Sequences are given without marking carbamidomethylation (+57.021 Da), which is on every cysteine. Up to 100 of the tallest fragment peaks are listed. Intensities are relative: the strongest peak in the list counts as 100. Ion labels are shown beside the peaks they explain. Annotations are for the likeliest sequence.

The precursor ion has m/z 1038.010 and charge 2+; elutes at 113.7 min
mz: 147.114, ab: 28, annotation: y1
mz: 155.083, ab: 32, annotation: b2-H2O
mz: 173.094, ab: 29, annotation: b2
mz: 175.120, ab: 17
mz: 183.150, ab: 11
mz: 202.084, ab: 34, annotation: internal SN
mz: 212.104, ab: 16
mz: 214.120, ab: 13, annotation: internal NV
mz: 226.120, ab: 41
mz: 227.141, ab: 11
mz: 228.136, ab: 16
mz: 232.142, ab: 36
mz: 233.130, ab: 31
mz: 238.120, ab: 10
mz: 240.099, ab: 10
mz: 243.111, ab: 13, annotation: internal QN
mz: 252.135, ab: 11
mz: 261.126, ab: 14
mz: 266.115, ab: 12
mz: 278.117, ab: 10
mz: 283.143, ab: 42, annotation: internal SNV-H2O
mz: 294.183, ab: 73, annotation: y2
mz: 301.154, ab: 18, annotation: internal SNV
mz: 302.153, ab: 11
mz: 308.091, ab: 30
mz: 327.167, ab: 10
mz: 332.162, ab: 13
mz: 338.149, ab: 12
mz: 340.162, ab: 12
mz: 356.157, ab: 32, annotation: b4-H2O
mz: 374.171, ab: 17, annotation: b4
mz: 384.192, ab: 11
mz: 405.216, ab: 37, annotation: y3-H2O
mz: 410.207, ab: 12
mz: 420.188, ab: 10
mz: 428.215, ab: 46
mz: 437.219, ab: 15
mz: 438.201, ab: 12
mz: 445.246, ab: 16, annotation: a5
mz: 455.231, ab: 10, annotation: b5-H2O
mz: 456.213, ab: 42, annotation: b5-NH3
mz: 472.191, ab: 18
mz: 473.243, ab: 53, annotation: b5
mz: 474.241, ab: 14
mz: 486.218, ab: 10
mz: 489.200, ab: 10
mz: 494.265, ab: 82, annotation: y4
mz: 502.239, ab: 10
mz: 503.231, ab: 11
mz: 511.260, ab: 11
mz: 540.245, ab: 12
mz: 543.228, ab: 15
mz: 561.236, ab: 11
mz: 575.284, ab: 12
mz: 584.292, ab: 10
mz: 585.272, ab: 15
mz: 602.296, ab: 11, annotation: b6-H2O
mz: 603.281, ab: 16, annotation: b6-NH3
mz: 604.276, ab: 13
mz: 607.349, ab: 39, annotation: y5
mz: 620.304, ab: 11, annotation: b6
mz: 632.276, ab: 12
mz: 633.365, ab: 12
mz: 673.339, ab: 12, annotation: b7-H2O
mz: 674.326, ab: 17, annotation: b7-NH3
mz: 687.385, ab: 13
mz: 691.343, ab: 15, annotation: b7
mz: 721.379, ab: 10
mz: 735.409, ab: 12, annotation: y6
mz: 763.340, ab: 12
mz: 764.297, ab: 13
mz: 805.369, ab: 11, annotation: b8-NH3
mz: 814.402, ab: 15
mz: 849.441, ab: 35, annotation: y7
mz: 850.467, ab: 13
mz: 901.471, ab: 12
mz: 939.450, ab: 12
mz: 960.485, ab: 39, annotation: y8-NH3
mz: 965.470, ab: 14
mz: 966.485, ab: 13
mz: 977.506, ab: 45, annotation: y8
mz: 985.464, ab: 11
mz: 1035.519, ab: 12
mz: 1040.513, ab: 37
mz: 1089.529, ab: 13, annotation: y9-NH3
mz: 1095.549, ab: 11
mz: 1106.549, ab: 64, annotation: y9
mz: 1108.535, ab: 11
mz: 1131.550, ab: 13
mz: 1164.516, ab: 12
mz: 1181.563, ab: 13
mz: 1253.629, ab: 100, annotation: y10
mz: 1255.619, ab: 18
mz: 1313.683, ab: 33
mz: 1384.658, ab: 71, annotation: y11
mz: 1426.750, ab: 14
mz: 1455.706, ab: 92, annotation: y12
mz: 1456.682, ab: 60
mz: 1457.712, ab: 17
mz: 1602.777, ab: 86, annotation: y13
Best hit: ATSNVFAMFEQNQIAEFK
Probability: 99%
Mods: none | Elemental formula: C93H139N23O29S | Cleavages seen: 14 of 17 | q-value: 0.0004 | Order taken from the database: A1-T2, S3-N4, A15-E16

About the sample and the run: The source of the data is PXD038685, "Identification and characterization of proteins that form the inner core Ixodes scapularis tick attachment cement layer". Organisms in this study: Ixodes scapularis and Oryctolagus cuniculus. Conditions of this sample: extract: urea protein extract, trypsin digest. The digest was prepared with trypsin. The measurements were made on Q Exactive HF.